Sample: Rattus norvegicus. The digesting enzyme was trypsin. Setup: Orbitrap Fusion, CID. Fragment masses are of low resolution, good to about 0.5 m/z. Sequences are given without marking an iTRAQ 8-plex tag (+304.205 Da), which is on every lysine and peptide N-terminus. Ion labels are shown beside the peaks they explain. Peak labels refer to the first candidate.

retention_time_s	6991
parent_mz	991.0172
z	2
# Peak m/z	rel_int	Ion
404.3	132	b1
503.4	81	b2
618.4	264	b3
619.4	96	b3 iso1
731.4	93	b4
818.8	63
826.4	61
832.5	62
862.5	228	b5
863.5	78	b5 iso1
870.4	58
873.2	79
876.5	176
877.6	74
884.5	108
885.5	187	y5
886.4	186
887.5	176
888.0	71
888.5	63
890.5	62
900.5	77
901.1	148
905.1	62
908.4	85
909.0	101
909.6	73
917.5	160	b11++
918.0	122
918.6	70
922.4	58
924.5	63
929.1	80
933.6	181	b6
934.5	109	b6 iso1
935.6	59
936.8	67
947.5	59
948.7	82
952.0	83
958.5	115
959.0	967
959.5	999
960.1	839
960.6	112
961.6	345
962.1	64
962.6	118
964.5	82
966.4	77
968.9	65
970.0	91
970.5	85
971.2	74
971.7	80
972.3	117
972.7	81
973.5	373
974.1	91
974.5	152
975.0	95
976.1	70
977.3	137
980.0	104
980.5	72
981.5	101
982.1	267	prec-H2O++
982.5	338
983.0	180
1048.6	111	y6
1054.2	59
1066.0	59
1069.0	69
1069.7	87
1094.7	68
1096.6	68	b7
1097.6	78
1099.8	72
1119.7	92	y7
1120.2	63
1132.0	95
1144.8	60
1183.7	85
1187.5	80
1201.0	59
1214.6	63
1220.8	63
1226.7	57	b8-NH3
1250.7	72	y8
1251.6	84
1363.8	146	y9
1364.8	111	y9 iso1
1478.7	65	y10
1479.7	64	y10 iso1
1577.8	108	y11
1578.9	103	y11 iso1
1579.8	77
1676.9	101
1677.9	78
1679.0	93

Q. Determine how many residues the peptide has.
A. A total of 12 residues.

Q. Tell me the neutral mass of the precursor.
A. Multiplying (m/z − 1.00728) by 2 gives a neutral mass of 1980.020 Da.

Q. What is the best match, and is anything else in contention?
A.
- VVDLMAYM(+15.99)ASKE - very high, 99%

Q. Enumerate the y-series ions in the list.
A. y5, y6, y7, y8, y9, y10 and y11.